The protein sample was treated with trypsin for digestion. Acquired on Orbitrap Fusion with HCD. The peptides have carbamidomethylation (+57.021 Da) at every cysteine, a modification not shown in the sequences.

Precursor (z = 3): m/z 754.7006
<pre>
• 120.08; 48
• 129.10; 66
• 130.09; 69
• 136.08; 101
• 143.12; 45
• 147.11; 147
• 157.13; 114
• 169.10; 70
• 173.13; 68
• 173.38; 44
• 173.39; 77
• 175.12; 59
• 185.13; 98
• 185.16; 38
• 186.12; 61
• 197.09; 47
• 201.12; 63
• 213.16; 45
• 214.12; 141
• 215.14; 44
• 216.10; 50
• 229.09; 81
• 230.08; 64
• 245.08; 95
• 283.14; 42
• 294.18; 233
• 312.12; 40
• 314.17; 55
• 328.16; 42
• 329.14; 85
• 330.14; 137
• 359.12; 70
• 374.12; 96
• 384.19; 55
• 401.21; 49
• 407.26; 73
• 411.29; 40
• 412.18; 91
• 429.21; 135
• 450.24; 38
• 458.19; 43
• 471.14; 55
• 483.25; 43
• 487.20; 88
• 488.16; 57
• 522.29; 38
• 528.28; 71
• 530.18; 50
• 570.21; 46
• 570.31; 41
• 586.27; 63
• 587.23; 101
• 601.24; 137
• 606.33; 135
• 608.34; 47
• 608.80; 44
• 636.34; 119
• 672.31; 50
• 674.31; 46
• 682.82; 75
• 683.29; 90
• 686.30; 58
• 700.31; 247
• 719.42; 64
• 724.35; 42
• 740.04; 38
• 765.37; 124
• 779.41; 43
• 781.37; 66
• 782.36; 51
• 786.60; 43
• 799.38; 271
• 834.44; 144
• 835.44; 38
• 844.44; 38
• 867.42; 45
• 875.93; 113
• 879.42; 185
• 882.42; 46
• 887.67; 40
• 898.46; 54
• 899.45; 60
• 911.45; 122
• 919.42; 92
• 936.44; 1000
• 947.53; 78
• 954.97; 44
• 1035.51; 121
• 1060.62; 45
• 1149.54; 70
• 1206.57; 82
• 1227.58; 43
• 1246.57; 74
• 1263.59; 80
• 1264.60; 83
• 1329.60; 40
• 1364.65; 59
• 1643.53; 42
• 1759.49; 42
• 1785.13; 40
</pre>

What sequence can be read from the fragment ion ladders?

For precursor m/z 754.7006 and charge 3+: neutral mass 2261.080 Da.

From the C-terminus, the y series, with water plus one proton (19.018) as its origin:
y1 147.11: +128.09 = K
y2 294.18: +147.07 = F
y3 407.26: +113.08 = L/I
y4 522.29: +115.03 = D
y5 636.34: +114.05 = N
y6 765.37: +129.03 = E
y7 879.42: +114.05 = N
y8 936.44: +57.02 = G
y9 1035.51: +99.07 = V
y10 1149.54: +114.03 = N
y11 1206.57: +57.03 = G
y12 1263.59: +57.02 = G
y13 1364.65: +101.06 = T
From the final y ion to the full peptide (MH+): 897.44 = a gap, left open

b series, N-terminal residue first, counted from a proton (1.007):
b2 214.12: +213.11 = perhaps G + R, or N + V (order unknown)
b3 329.14: +115.02 = D
b4 458.19: +129.05 = E
b5 587.23: +129.04 = E
b6 700.31: +113.08 = L/I
b7 799.38: +99.07 = V
b8 898.46: +99.08 = V
b ion 1227.58: +329.12 = a gap, left open

Together the steps give [gap 213.11]DEELVVTGGNVGNENDLFK, with each open stretch written as its mass. Each L may be isoleucine.

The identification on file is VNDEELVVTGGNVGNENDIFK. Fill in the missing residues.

Gap 213.11 -> VN (213.111)
The peptide's calculated mass is 2261.081 Da.

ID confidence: 0.99
Assigned peaks: 147.11 y(1) | 294.18 y(2) | 407.26 y(3) | 522.29 y(4) | 636.34 y(5) | 765.37 y(6) | 879.42 y(7) | 936.44 y(8) | 1035.51 y(9) | 1149.54 y(10) | 1206.57 y(11) | 1263.59 y(12) | 1364.65 y(13) | 682.82 y(13)++ | 214.12 b(2) | 329.14 b(3) | 458.19 b(4) | 587.23 b(5) | 700.31 b(6) | 799.38 b(7) | 898.46 b(8) | 1227.58 b(12) | 129.10 y(1)-H2O | 130.09 y(1)-NH3 | 919.42 y(8)-NH3 | 1246.57 y(12)-NH3 | 674.31 y(13)-NH3++ | 197.09 b(2)-NH3 | 312.12 b(3)-NH3 | 570.21 b(5)-NH3 | 683.29 b(6)-NH3 | 781.37 b(7)-H2O | 782.36 b(7)-NH3 | 186.12 a(2) | 672.31 a(6) | 173.13 int(VT-CO) | 185.16 int(LV-CO) | 201.12 int(VT) | 213.16 int(LV) | 216.10 int(TGG) | 229.09 int(GGN) | 230.08 int(ND) | 245.08 int(DE) | 328.16 int(GGNV) | 330.14 int(TGGN) | 359.12 int(NDE) | 374.12 int(DEE) | 487.20 int(DEEL) | 488.16 int(NDEE) | 120.08 immonium F | 1264.60 y(12) isotope